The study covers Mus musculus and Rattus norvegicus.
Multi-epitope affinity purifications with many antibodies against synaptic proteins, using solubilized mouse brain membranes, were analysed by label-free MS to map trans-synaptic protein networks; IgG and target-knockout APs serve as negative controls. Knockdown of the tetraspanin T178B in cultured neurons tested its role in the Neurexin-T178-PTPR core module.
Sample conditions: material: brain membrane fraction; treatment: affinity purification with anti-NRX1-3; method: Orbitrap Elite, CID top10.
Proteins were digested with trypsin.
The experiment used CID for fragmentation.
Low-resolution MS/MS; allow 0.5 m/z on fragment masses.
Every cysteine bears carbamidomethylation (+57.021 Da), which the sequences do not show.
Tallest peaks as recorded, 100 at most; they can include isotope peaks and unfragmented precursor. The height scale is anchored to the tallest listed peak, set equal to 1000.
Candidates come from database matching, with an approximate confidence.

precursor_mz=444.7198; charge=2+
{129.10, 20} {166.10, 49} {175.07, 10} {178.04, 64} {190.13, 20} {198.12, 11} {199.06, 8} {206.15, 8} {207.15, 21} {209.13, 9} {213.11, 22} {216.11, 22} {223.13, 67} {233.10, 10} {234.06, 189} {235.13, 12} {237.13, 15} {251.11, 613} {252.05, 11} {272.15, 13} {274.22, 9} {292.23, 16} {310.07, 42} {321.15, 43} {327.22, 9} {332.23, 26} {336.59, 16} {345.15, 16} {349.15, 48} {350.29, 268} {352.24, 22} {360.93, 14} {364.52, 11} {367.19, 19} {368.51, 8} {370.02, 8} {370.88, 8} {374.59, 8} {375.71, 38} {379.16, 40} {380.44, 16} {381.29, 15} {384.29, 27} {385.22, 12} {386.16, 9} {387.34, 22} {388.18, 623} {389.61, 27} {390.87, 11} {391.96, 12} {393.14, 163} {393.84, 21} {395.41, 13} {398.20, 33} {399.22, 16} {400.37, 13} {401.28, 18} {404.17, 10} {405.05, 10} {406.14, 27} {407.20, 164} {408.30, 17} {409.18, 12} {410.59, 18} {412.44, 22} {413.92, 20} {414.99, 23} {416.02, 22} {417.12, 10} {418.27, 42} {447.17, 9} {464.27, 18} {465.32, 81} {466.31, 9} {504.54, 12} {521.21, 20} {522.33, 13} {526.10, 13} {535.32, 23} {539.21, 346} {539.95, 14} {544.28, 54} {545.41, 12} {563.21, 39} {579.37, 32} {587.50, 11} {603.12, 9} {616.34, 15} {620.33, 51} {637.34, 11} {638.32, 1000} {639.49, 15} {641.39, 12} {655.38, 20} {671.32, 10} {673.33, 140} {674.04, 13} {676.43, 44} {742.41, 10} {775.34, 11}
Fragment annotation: 213.11 y2, 223.13 a2, 251.11 b2, 310.07 y3, 332.23 b3-H2O, 350.29 b3, 388.18 y8^2+, 407.20 b8^2+, 465.32 b4, 466.31 b4 iso1, 539.21 y6, 579.37 b6, 620.33 y7-H2O, 638.32 y7, 639.49 y7 iso1, 676.43 b7
Peptide call: LHVDGGPHG
P(correct): 0.99
Elemental formula: C38H57N13O12
Calculated monoisotopic mass: 887.4250 Da
Explained intensity: 63%
Backbone bonds with an ion: 7 of 8
Peptide ends: one end was not made by the enzyme
Residues whose order the peaks leave open: none